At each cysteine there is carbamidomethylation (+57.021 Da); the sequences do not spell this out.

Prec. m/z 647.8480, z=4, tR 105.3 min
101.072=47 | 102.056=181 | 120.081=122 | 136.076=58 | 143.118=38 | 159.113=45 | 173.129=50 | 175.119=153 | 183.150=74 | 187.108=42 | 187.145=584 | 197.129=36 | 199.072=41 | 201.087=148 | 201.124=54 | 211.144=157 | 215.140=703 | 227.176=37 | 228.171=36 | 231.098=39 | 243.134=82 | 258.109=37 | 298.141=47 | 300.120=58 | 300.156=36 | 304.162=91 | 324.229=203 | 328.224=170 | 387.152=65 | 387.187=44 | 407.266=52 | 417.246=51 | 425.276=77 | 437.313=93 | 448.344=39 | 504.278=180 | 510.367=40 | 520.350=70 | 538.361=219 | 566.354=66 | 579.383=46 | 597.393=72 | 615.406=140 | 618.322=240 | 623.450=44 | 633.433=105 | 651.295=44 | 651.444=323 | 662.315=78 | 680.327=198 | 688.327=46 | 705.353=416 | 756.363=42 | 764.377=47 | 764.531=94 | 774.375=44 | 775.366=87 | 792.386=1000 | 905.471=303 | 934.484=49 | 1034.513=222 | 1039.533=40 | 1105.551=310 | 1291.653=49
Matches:
#1 TLLPLLLESSTESVAEISSNSLER	99%
Mods: none; Chemical formula: C111H190N28O42; Monoisotopic mass: 2587.3592 Da; Matched intensity: 84%; Bonds covered: 17 of 23; Source protein: E3 ubiquitin-protein ligase UBR4 (UBR4, Q5T4S7); Location: 1313-1336; Protein's organism: Homo sapiens
Peaks accounted for:
y7	792.386
b2	215.140
a2	187.145
y6	705.353
b6	651.444
y10	1105.551
y8	905.471
y5	618.322
y9	1034.513
b5	538.361
int. LLP	324.229
Imm-E	102.056
y4	504.278
b3	328.224
int. LP	211.144
y1	175.119
int. AE	201.087
b6-H2O	633.433
b7	764.531
int. LLPL	437.313
y2	304.162
y7-NH3	775.366
int. LE	243.134
b4	425.276
int. LP-CO	183.150
b5-H2O	520.350
int. PLLLE	566.354
int. IS	201.124
b4-H2O	407.266
y3	417.246
int. IS-CO	173.129
y12	1291.653
y6-NH3	688.327
int. SV-CO	159.113
y7-H2O	774.375
a6	623.450
int. ESVA	387.187
int. SV	187.108
a5	510.367
int. TE	231.098
int. LL	227.176
b2-H2O	197.129
int. VAE	300.156

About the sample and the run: Material from Homo sapiens was analysed. Sample details: material: kidney tissue; method: LC-MS/MS, Q Exactive HF. Proteins were digested with trypsin. Frag. method: HCD.